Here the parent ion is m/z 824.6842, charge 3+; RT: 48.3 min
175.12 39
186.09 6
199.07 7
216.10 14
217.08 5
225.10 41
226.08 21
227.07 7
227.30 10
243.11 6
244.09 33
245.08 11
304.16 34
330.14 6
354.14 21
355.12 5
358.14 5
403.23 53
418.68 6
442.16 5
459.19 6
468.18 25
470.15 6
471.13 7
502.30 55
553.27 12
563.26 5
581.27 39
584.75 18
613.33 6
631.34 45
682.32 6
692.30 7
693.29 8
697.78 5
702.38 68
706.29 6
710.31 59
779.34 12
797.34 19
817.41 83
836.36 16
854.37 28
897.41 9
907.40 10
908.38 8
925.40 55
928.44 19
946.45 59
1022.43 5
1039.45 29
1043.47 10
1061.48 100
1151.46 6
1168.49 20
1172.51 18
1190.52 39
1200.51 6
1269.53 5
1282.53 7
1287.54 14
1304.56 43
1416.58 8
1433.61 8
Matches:
1) SHENLESGANENEDEDAEVVER (prob. 99%)
Mass error: -0.5 ppm | Intensity explained: 96% | Bond coverage: 20 of 21 | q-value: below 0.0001 | Observed mass: 2471.031 Da | Order not fixed by the main ion series: S1-H2
Peaks accounted for:
175.12 39 y1
186.09 6 internal AN
199.07 7 internal ES-H2O
216.10 14 internal SGA
217.08 5 internal ES
225.10 41 b2
226.08 21 b4-NH3++
227.07 7 internal ED-H2O
227.30 10 ?
243.11 6 internal GAN
244.09 33 internal EN
245.08 11 internal ED
304.16 34 y2
330.14 6 internal SGAN
354.14 21 b3
355.12 5 ?
358.14 5 internal NEN
403.23 53 y3
418.68 6 b8-H2O++
442.16 5 ?
459.19 6 ?
468.18 25 b4
470.15 6 ?
471.13 7 ?
502.30 55 y4
553.27 12 a5
563.26 5 b5-H2O
581.27 39 b5
584.75 18 b11++
613.33 6 y5-H2O
631.34 45 y5
682.32 6 a6
692.30 7 b6-H2O
693.29 8 b6-NH3
697.78 5 b13-NH3++
702.38 68 y6
706.29 6 b13++
710.31 59 b6
779.34 12 b7-H2O
797.34 19 b7
817.41 83 y7
836.36 16 b8-H2O
854.37 28 b8
897.41 9 a9
907.40 10 b9-H2O
908.38 8 b9-NH3
925.40 55 b9
928.44 19 y8-H2O
946.45 59 y8
1022.43 5 b10-NH3
1039.45 29 b10
1043.47 10 y9-H2O
1061.48 100 y9
1151.46 6 b11-NH3
1168.49 20 b11
1172.51 18 y10-H2O
1190.52 39 y10
1200.51 6 ?
1269.53 5 ?
1282.53 7 b12
1287.54 14 y11-NH3
1304.56 43 y11
1416.58 8 y12-NH3
1433.61 8 y12

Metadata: The sample is from Arabidopsis thaliana. Recorded for this sample: strain: Col-0; material: seedlings, 7-day-old; extract: streptavidin pull-down of biotinylated proteins, on-bead trypsin digest. Digestion protease: trypsin. Mass spectrometer: Orbitrap Exploris 480. Fragmentation method: HCD.